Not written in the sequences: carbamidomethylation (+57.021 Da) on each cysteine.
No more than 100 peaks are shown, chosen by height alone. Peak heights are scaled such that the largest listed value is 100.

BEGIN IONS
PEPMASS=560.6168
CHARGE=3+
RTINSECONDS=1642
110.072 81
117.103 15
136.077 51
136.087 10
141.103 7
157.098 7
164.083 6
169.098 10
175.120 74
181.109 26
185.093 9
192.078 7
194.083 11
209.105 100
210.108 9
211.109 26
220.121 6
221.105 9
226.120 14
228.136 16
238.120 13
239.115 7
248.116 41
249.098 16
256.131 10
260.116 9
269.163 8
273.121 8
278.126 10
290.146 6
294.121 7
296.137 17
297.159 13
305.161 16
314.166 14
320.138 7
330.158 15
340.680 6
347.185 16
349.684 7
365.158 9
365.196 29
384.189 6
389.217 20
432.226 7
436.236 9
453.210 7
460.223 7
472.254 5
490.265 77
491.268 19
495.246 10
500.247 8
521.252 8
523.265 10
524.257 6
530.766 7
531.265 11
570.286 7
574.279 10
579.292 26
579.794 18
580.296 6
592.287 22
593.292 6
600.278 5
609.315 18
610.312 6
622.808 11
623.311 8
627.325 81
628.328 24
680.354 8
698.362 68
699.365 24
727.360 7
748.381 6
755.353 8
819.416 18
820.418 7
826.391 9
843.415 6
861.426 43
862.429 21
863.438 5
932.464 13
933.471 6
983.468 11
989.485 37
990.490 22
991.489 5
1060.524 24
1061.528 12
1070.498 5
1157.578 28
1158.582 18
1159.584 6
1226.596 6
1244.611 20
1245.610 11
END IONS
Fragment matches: 110.072 Imm-H, 136.077 Imm-Y, 141.103 int. PA-CO, 157.098 int. SP-CO, 169.098 int. PA, 175.120 y1, 181.109 int. HA-CO, 185.093 int. SP, 209.105 int. HA, 210.108 int. HA+i, 211.109 b2-NH3, 221.105 int. HT-H2O, 226.120 int. PAG, 228.136 b2, 238.120 int. ASP-H2O, 239.115 int. HT, 256.131 int. ASP, 273.121 y2-NH3, 278.126 int. HAS-H2O, 290.146 y2, 296.137 int. HAS, 297.159 int. PAGA, 305.161 y5-H2O²⁺, 314.166 y5²⁺, 340.680 y6-H2O²⁺, 347.185 b3-H2O, 349.684 y6²⁺, 365.196 b3, 389.217 y3, 436.236 b4, 453.210 int. HTVN(+0.98), 460.223 int. PAGAY, 472.254 y4-H2O, 490.265 y4, 491.268 y4+i, 495.246 y9²⁺, 523.265 b5, 530.766 y10²⁺, 570.286 y11-H2O²⁺, 579.292 y11²⁺, 579.794 y11²⁺+i, 580.296 y11²⁺+2i, 609.315 y5-H2O, 622.808 y12²⁺, 623.311 y12²⁺+i, 627.325 y5, 628.328 y5+i, 680.354 y6-H2O, 698.362 y6, 699.365 y6+i, 748.381 b8, 819.416 b9, 820.418 b9+i, 843.415 y7-H2O, 861.426 y7, 862.429 y7+i, 863.438 y7+2i, 932.464 y8, 933.471 y8+i, 989.485 y9, 990.490 y9+i, 991.489 y9+2i, 1060.524 y10, 1061.528 y10+i, 1157.578 y11, 1158.582 y11+i, 1159.584 y11+2i, 1226.596 y12-H2O, 1244.611 y12, 1245.610 y12+i
Call: VQHASPAGAYAHTVN(+0.98)R (confidence 0.99)
PTMs: deamidation on N15
Formula: C72H110N24O23
Theoretical neutral mass: 1678.8176 Da
Mass error: +6.5 ppm
Share of listed intensity explained: 82%
Backbone bonds with an ion: 14 of 15
Protein's organism: Homo sapiens
Neutral mass: 1678.829 Da

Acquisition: This one is from Homo sapiens. Digestion enzyme: trypsin. Fragmentation technique: HCD.